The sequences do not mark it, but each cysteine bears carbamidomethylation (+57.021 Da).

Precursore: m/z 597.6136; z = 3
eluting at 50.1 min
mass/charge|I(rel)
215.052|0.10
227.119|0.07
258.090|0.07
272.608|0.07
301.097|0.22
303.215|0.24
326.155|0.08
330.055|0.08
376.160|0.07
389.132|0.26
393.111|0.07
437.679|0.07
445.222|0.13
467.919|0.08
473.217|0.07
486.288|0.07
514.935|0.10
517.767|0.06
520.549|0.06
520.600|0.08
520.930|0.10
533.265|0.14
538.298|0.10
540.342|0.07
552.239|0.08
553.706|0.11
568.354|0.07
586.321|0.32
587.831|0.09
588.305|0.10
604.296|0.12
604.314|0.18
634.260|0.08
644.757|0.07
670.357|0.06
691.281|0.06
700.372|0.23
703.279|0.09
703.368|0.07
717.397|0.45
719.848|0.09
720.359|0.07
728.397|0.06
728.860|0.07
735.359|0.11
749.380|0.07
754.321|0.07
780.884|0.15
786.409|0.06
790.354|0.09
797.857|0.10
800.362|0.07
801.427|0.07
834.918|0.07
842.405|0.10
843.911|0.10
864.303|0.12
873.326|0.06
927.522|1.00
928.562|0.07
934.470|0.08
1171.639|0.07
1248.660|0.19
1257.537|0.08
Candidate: ACCPMPFPIIADDKR
Confidence: 0.99
Modifications: only the fixed ones; Chemical formula: C77H123N21O22S3; Monoisotopic mass: 1789.8314 Da; Precursor mass error: -6.9 ppm; Share of listed intensity explained: 40%; Bonds covered: 7 of 14
Peak annotations: y(2) at 303.215, y(4) at 533.265, y(5) at 604.296, y(6) at 717.397, y(8) at 927.522, y(10) at 1171.639, y(10)++ at 586.321, y(12)++ at 700.372, b(7) at 864.303, b(14)-NH3++ at 800.362, internal CPM at 389.132, internal PMPF at 473.217

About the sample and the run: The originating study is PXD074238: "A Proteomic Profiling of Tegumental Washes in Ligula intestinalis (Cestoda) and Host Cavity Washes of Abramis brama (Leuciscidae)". Washes in PBS with protease inhibitors; SDS lysis, TCEP reduction, chloroacetamide alkylation, S-Trap trypsin digestion; nano-LC on Aurora C18 column, 70-min gradient; timsTOF Pro positive-mode DDA-PASEF. Recorded for this sample: extract: PBS wash with protease inhibitors. The peptides come from proteins digested with trypsin. Spectra were acquired on timsTOF Pro.